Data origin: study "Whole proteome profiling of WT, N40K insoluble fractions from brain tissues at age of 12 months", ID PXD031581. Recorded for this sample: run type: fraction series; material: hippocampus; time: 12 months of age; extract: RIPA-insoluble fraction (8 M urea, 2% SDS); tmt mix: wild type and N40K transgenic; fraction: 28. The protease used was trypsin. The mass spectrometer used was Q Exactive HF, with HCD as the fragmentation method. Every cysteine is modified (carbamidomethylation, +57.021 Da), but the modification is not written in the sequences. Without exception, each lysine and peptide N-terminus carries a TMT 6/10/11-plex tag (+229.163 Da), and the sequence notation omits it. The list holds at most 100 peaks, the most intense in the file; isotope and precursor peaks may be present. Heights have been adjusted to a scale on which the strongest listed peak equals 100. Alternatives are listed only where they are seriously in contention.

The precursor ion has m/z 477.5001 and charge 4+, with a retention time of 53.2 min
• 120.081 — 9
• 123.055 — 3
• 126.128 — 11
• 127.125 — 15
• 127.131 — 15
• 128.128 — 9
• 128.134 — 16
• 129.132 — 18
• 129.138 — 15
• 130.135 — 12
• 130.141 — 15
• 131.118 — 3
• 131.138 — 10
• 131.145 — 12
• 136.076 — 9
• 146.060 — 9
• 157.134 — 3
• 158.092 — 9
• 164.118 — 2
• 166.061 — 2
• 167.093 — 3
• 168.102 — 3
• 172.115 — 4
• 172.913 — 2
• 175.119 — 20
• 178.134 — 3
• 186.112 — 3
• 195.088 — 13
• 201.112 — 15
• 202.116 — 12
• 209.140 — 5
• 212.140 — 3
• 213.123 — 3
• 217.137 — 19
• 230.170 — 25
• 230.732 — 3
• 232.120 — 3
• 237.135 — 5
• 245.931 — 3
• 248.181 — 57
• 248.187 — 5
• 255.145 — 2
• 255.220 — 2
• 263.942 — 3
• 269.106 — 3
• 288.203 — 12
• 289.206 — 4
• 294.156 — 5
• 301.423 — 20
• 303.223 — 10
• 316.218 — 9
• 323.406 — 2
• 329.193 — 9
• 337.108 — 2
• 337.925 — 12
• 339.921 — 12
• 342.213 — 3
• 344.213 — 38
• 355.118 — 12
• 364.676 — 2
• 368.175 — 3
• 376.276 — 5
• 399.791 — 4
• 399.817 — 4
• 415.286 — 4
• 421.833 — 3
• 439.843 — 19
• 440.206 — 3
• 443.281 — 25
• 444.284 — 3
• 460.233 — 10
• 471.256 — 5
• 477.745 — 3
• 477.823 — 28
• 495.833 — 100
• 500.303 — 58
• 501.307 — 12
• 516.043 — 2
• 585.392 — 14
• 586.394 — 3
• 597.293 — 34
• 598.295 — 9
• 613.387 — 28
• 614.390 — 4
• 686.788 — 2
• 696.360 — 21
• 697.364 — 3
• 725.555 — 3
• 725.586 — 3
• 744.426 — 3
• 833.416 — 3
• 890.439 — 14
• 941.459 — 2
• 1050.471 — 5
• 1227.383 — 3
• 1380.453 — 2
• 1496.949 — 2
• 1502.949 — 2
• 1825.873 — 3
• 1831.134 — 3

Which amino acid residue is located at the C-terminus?
Residue: arginine (R).

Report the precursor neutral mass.
1905.971 Da, where the mass equals 4 times (m/z − 1.00728).

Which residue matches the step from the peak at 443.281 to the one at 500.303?
Observed 57.022, residue mass 57.021, matched to glycine (G).

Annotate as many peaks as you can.
ion	m/z
y1	175.119
y3	329.193
y4	460.233
y5	597.293
y6	696.360
y7	833.416
y8	890.439
y9	1050.471
b1	344.213
b2	443.281
b3	500.303
b4	613.387
b5	744.426
y1-NH3	158.092
y2-NH3	255.145
a1	316.218
a2	415.286
a4	585.392
int GHV	294.156
int CGH	355.118
int VHM	368.175
tag ion	230.170
reporter	126.128
reporter	127.125
reporter	127.131
reporter	128.128
reporter	128.134
reporter	129.132
reporter	129.138
reporter	130.135
reporter	130.141
reporter	131.138
reporter	131.145
b2 M+1	444.284
b3 M+1	501.307
a4 M+1	586.394
y5 M+1	598.295
b4 M+1	614.390
y6 M+1	697.364

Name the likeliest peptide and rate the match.
* NVGLMICGHVHMGPR - 99%

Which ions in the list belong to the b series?
b1, b2, b3, b4 and b5.